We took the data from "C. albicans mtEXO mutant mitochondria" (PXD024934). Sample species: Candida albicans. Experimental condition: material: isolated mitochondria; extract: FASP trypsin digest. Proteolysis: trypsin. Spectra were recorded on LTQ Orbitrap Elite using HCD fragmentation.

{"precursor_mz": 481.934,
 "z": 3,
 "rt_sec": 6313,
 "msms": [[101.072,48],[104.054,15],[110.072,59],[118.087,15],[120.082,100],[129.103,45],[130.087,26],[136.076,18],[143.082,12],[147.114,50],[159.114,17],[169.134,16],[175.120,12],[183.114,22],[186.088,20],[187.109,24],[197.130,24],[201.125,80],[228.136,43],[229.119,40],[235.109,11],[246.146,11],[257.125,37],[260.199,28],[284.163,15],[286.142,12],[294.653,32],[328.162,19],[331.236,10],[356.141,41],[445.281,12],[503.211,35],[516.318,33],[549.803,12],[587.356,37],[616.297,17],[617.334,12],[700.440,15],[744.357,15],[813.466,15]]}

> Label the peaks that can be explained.
y1+ +K (147.114); y2+ +L (260.199); y3+ +A (331.236); y4+ +N (445.281); y5+ +A (516.318); y6+ +A (587.356); y7+ +L (700.440); b3+ +SMH (356.141); b4+ +F (503.211); b5+ +I (616.297); b6+ +Q (744.357); y1-H2O+ (129.103); y1-NH3+ (130.087); int. AA (143.082); int. AN (186.088); int. AAN (257.125); int. AANA (328.162); immonium Q (101.072); immonium M (104.054); immonium H (110.072); immonium F (120.082)

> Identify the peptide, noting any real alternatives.
SMHFIQLAANALK
P(correct): 0.99

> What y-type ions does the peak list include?
y1, y2, y3, y4, y5, y6 and y7.

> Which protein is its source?
Mitochondrial 15S rRNA processing factor CCM1 (PPR4, A0A1D8PN34), residues 179 to 191.

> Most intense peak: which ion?
m/z 120.082 is immonium F: the immonium ion of phenylalanine.

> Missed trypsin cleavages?
Zero missed sites.